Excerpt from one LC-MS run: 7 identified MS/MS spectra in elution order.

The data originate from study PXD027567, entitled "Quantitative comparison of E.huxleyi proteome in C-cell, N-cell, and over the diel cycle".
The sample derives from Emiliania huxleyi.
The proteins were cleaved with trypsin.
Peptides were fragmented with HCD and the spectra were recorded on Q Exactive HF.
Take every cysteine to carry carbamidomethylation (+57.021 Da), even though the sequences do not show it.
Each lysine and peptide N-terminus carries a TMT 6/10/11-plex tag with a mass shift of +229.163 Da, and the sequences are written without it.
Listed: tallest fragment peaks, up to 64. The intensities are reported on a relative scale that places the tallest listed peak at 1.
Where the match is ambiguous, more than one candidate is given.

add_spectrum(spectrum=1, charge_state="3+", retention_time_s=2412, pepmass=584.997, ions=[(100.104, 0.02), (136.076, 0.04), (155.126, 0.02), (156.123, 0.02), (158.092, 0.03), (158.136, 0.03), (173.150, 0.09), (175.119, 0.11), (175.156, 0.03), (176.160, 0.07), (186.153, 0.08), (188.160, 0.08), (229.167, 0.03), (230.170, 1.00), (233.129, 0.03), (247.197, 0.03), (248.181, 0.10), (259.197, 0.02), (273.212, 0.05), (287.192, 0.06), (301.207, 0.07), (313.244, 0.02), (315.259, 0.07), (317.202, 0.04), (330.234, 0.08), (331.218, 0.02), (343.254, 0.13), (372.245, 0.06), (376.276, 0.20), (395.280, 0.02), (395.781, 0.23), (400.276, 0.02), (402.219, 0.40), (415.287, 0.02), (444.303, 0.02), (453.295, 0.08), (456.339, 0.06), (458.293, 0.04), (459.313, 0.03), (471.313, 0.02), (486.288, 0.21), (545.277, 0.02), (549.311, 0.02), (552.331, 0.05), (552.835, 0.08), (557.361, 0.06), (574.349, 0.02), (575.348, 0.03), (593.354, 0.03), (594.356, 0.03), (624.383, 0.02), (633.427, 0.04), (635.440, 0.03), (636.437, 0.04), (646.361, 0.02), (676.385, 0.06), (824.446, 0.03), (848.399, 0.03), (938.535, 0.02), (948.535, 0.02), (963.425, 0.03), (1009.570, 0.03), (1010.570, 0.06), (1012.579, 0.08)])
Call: GDPYADDGKK
How sure: 0.99
Theoretical neutral mass: 1751.9662 Da
Intensity explained: 47%
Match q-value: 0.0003
Ion assignments: 136.08 Y immonium, 230.17 tag ion, 259.20 a1, 287.19 b1, 376.28 y1, 395.78 y3++, 402.22 b2, 453.30 y4++, 676.39 y8++, 848.40 b6, 963.43 b7

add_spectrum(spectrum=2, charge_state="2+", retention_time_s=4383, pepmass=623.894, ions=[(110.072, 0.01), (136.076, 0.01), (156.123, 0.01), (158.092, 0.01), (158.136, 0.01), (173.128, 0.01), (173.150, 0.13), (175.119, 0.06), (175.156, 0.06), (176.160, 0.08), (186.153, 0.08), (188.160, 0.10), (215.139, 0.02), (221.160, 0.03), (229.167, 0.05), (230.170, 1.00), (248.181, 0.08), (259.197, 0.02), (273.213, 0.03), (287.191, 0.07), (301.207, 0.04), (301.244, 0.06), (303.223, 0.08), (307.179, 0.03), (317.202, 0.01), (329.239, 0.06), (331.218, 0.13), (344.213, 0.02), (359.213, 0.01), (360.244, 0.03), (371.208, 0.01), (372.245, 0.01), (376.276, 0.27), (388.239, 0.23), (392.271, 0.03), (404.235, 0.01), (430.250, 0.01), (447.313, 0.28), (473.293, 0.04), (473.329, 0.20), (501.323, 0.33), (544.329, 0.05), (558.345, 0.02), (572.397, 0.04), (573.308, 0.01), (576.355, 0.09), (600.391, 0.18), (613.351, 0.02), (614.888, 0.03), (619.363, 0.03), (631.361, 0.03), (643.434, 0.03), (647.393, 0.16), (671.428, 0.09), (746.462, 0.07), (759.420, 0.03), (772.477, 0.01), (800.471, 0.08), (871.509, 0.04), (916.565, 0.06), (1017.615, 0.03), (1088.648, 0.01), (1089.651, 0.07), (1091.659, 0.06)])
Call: TGLVAEAK
How sure: 0.99
Theoretical neutral mass: 1245.7698 Da
Intensity explained: 69%
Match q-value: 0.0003
Ion assignments: 230.17 tag ion, 303.22 a1, 331.22 b1, 360.24 a2, 376.28 y1, 388.24 b2, 447.31 y2, 473.33 a3, 501.32 b3, 558.35 y3-H2O, 572.40 a4, 576.36 y3, 600.39 b4, 614.89 p-H2O++, 643.43 a5, 647.39 y4, 671.43 b5, 746.46 y5, 772.48 a6, 800.47 b6, 871.51 b7, 916.57 y7

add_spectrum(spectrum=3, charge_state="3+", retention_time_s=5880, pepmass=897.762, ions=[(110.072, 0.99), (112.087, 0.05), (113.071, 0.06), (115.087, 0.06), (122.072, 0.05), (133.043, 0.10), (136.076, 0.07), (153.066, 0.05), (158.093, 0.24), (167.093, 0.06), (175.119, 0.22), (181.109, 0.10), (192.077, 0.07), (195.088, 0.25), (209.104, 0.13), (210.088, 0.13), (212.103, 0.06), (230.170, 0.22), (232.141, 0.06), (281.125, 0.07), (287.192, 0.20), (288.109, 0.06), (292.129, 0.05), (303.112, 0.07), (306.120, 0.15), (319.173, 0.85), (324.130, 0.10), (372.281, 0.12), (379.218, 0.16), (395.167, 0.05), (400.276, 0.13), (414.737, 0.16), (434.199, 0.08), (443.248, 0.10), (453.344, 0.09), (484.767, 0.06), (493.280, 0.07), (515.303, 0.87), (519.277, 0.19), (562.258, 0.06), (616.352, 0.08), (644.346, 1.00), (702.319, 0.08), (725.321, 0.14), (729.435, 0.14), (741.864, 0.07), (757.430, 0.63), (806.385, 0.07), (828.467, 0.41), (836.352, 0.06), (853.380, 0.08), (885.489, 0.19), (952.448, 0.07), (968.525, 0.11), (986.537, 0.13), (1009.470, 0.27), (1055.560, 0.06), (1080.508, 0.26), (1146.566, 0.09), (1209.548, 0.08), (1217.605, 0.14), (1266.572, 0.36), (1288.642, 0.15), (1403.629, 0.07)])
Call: GIDEIAGTCAAHGEAGVQYQDSGR
How sure: 0.99
Theoretical neutral mass: 2690.2557 Da
Intensity explained: 87%
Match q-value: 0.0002
Species: Emiliania huxleyi
Ion assignments: 110.07 H immonium, 112.09 R-NH3 immonium, 133.04 C(cam) immonium, 136.08 Y immonium, 158.09 y1-NH3, 167.09 int(HG-CO), 175.12 y1, 181.11 int(AH-CO), 195.09 int(HG), 209.10 int(AH), 230.17 tag ion, 232.14 y2, 287.19 b1, 292.13 int(QY), 303.11 int(CAA), 306.12 int(HGE-H2O), 319.17 y3, 324.13 int(HGE), 372.28 a2, 395.17 int(AHGE), 400.28 b2, 434.20 y4, 515.30 b3, 562.26 y5, 616.35 a4, 644.35 b4, 702.32 y13++, 725.32 y6, 729.44 a5, 741.86 b13++, 757.43 b5, 806.39 b14++, 828.47 b6, 836.35 y7-NH3, 853.38 y7, 885.49 b7, 952.45 y8, 968.53 b8-H2O, 986.54 b8, 1009.47 y9, 1080.51 y10, 1146.57 b9, 1209.55 y11, 1217.61 b10, 1266.57 y12, 1288.64 b11, 1403.63 y13

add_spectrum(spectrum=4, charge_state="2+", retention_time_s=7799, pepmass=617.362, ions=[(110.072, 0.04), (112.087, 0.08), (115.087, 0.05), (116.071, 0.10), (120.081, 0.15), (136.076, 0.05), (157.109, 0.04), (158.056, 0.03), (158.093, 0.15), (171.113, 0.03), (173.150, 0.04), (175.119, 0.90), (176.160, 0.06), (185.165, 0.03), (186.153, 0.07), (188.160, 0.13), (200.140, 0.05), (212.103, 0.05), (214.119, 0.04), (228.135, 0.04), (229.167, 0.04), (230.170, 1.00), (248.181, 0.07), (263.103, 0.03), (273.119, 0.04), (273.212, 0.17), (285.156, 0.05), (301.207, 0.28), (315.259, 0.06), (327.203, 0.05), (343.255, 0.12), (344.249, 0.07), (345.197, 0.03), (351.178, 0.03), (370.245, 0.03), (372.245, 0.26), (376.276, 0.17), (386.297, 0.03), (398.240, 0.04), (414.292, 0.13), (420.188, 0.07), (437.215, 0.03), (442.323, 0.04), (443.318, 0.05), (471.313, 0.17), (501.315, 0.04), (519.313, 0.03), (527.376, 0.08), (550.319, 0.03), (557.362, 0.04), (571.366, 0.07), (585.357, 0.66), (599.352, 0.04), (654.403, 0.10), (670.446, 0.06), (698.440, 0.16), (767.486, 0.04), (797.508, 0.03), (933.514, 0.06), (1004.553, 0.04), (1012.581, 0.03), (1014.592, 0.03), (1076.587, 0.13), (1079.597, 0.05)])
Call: AAVNIVFDR
How sure: 0.99
Theoretical neutral mass: 1232.7080 Da
Intensity explained: 69%
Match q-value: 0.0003
Species: Emiliania huxleyi
Ion assignments: 112.09 R-NH3 immonium, 120.08 F immonium, 157.11 y1-H2O, 158.09 y1-NH3, 171.11 int(AV), 175.12 y1, 200.14 int(NI-CO), 214.12 int(VN), 228.14 int(NI), 230.17 tag ion, 263.10 int(FD), 273.12 y2-NH3, 273.21 a1, 285.16 int(AVN), 301.21 b1, 327.20 int(VNI), 344.25 a2, 372.25 b2, 398.24 int(AVNI), 420.19 y3-NH3, 437.22 y3, 443.32 a3, 471.31 b3, 557.36 a4, 585.36 b4, 670.45 a5, 698.44 b5, 797.51 b6, 933.51 y8

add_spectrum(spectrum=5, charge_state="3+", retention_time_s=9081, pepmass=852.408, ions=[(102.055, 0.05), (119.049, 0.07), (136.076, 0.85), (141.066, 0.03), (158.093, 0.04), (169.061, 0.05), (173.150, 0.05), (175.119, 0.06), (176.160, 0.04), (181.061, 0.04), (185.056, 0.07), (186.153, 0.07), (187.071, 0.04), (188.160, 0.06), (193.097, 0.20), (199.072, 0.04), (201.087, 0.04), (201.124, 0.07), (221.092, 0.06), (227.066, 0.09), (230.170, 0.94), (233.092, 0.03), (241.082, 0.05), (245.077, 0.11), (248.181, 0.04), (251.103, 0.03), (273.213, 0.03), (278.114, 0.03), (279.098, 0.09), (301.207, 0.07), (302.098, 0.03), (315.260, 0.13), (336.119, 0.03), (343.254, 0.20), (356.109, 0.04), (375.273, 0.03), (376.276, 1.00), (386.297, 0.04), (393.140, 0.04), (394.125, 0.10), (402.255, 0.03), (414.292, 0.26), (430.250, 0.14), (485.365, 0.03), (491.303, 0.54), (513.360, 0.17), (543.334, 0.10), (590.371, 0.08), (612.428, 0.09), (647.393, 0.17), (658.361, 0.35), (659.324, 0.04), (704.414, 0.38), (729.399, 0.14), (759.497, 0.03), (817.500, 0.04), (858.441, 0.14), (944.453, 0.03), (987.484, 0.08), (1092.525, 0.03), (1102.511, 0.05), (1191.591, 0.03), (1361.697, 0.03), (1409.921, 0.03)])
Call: AELDAEEDEGGYDDIGGVDK
How sure: 0.99
Theoretical neutral mass: 2554.1964 Da
Intensity explained: 75%
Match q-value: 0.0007
Ion assignments: 102.06 E immonium, 136.08 Y immonium, 187.07 int(DA), 193.10 int(GY-CO), 201.09 int(AE), 221.09 int(GY), 227.07 int(ED-H2O), 230.17 tag ion, 245.08 int(ED), 251.10 int(YD-CO), 273.21 a1, 278.11 int(GGY), 279.10 int(YD), 301.21 b1, 302.10 int(DEG), 336.12 int(GYD), 376.28 y1, 393.14 int(GGYD), 394.13 int(YDD), 402.26 a2, 430.25 b2, 491.30 y2, 543.33 b3, 590.37 y3, 647.39 y4, 658.36 b4, 704.41 y5, 729.40 b5, 817.50 y6, 858.44 b6, 987.48 b7, 1102.51 b8

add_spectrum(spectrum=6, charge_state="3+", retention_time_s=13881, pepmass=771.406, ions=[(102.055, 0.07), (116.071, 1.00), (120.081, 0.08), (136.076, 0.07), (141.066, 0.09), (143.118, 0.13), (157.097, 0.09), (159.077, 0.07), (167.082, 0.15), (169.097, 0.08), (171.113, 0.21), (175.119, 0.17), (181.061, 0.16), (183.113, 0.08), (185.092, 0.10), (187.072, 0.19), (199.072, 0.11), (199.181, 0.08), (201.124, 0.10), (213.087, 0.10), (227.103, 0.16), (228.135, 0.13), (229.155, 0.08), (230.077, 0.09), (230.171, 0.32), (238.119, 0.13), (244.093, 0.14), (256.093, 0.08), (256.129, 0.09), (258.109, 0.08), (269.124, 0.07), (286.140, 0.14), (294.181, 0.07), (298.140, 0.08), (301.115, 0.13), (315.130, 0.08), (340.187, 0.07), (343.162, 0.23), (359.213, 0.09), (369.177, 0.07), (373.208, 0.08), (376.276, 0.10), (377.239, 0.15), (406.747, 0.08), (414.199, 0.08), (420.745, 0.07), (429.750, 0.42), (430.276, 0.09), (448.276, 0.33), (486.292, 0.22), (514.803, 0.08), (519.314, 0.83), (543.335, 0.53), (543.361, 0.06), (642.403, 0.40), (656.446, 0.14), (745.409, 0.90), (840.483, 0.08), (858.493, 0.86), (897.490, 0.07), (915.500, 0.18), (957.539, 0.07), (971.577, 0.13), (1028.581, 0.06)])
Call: FAAPELLGGDAAAAGEGAVADLP
How sure: 0.90
Theoretical neutral mass: 2311.1899 Da
Intensity explained: 53%
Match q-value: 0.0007
Species: Emiliania huxleyi
Ion assignments: 102.06 E immonium, 116.07 y1, 120.08 F immonium, 228.14 int(LGG), 229.16 y2, 230.08 int(GGD), 230.17 tag ion, 244.09 int(GDA), 258.11 int(DAA), 286.14 int(VAD), 298.14 int(APE), 301.12 int(GGDA), 315.13 int(GDAA), 340.19 int(PEL), 343.16 int(LGGD), 369.18 int(AAPE), 377.24 b1, 448.28 b2, 519.31 b3, 745.41 b5, 840.48 b6-H2O, 858.49 b6, 971.58 b7

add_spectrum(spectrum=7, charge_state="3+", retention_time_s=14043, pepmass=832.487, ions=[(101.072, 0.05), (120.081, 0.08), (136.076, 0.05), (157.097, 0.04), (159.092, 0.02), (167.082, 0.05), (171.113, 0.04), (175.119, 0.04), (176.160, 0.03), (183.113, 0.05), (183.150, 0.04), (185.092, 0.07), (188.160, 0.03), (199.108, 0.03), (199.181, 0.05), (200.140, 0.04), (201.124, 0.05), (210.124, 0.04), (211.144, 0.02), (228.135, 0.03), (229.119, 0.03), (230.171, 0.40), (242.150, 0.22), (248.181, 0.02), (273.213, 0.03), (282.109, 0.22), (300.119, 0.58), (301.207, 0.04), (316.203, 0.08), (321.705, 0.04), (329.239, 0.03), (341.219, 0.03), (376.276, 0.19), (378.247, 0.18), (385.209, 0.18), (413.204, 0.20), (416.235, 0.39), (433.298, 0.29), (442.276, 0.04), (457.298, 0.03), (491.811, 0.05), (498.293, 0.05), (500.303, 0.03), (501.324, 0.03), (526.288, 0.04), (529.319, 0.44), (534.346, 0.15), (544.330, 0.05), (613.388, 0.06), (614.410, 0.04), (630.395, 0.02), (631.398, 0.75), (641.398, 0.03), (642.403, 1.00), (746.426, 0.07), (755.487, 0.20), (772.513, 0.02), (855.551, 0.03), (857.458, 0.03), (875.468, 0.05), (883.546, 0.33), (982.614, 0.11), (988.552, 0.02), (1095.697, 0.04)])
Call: ADIIIQVLPSDLIEDPTGK
How sure: 0.99
Theoretical neutral mass: 2494.4300 Da
Intensity explained: 85%
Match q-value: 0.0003
Species: Emiliania huxleyi
Ion assignments: 101.07 Q immonium, 157.10 int(PS-CO), 167.08 int(PS-H2O), 171.11 int(PT-CO), 183.15 int(LP-CO), 185.09 int(PS), 199.11 int(PT), 200.14 int(QV-CO), 201.12 int(DI-CO), 211.14 int(LP), 228.14 int(QV), 229.12 int(DI), 230.17 tag ion, 242.15 int(IQ), 273.21 a1, 282.11 int(PSD-H2O), 300.12 int(PSD), 301.21 b1, 316.20 y4++, 341.22 int(IQV), 376.28 y1, 413.20 int(LPSD), 416.24 b2, 433.30 y2, 501.32 a3, 526.29 int(PSDLI), 529.32 b3, 534.35 y3, 613.39 y4-H2O, 614.41 a4, 631.40 y4, 642.40 b4, 746.43 y5, 755.49 b5, 855.55 a6, 857.46 y6-H2O, 875.47 y6, 883.55 b6, 982.61 b7, 988.55 y7, 1095.70 b8